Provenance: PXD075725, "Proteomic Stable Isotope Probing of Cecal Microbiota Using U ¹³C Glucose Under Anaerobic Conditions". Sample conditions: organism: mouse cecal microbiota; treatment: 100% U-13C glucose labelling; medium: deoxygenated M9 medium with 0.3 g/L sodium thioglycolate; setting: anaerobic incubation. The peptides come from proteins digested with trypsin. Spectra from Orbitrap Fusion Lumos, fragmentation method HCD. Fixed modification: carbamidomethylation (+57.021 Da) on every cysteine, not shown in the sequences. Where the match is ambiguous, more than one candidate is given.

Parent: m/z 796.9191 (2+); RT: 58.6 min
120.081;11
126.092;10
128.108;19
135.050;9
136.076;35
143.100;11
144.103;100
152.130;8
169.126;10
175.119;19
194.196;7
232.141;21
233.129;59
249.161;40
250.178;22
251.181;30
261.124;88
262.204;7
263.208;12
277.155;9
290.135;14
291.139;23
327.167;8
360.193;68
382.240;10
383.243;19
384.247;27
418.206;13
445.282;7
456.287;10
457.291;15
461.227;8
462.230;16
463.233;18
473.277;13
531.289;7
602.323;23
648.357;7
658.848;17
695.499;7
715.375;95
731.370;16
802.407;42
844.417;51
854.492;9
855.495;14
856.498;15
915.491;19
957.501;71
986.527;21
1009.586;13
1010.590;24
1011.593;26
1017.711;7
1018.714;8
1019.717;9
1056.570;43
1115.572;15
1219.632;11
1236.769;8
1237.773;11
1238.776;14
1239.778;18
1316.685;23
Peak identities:
| m/z | ion |
|---|---|
| 175.119 | y_1 |
| 418.206 | y_4 |
| 531.289 | y_5 |
| 715.375 | y_7 |
| 844.417 | y_8 |
| 957.501 | y_9 |
| 1056.570 | y_10 |
| 1219.632 | y_11 |
| 1316.685 | y_12 |
| 658.848 | y_12 2+ |
| 277.155 | b_2 |
| 249.161 | a_2 |
| 360.193 | PYV internal |
| 473.277 | IPYV internal |
| 602.323 | PYVIE internal |
| 136.076 | imm Y |
Hits:
* YIPYVIEPSLGADR, favoured
* YLPYVIEPSLGADR, outside chance
Leucine and isoleucine cannot be told apart here.